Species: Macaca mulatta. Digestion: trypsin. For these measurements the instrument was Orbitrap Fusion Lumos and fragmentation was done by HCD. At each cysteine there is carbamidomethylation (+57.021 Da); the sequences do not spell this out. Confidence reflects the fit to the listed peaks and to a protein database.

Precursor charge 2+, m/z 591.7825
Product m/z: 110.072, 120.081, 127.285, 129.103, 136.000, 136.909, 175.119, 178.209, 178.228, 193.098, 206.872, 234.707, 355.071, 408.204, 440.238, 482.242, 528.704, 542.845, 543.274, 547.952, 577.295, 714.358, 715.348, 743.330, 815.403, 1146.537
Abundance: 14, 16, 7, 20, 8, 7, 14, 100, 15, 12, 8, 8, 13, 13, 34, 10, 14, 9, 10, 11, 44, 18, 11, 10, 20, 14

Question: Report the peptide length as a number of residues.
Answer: Its length is 9 residues.

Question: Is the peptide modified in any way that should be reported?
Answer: None to report.

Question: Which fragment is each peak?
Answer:
175.119 → y1
440.238 → y3
577.295 → y4
714.358 → y5
815.403 → y6
408.204 → y6 2+
743.330 → b6
193.098 → a2
110.072 → imm(H)
120.081 → imm(F)

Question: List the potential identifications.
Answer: GYFTHHHQR, probability 99%

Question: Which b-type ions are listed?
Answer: b6.

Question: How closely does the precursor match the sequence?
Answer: From the calculated m/z, 591.7812, an error of +2.2 ppm follows.